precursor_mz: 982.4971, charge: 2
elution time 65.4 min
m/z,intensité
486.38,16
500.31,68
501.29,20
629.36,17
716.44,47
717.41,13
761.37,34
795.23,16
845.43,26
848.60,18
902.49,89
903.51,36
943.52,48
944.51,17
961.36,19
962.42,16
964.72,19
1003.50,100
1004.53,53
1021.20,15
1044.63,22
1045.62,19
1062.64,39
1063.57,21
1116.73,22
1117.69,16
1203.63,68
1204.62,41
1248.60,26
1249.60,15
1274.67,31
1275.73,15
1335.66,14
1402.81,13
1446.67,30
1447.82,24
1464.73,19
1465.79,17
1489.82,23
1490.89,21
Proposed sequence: DLFVSQASLTGESEPIE[+14.0157]K - good, 85%
Modified residues: methylation on E17
Molecular formula: C86H138N20O32
Precursor mass error: +0.5 ppm
Explained intensity: 90%
Bond coverage: 12 of 17
Stretches of unproven order: D1-F3, P15-K18
Fragment annotation: 500.31 [y4], 501.29 [y4 iso1], 629.36 [y5], 716.44 [y6], 717.41 [y6 iso1], 761.37 [b7], 795.23 [y15++], 845.43 [y7], 848.60 [b8], 902.49 [y8], 903.51 [y8 iso1], 943.52 [b9-H2O], 1003.50 [y9], 1004.53 [y9 iso1], 1044.63 [b10-H2O], 1062.64 [b10], 1063.57 [b10 iso1], 1116.73 [y10], 1117.69 [y10 iso1], 1203.63 [y11], 1204.62 [y11 iso1], 1248.60 [b12], 1249.60 [b12 iso1], 1274.67 [y12], 1275.73 [y12 iso1], 1335.66 [b13], 1402.81 [y13], 1446.67 [b14-H2O], 1447.82 [b14-H2O iso1], 1464.73 [b14], 1465.79 [b14 iso1], 1489.82 [y14], 1490.89 [y14 iso1]

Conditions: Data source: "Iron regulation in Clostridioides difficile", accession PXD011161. Organism: Clostridioides difficile 050-P50-2011. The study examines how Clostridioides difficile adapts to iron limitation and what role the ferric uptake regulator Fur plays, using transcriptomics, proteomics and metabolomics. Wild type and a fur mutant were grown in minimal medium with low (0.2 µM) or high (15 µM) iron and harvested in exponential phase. Peptides were produced with trypsin as the protease. Mass spectrometer LTQ Orbitrap Elite, fragmentation CID. The fragment scans are low resolution (about ±0.5 m/z).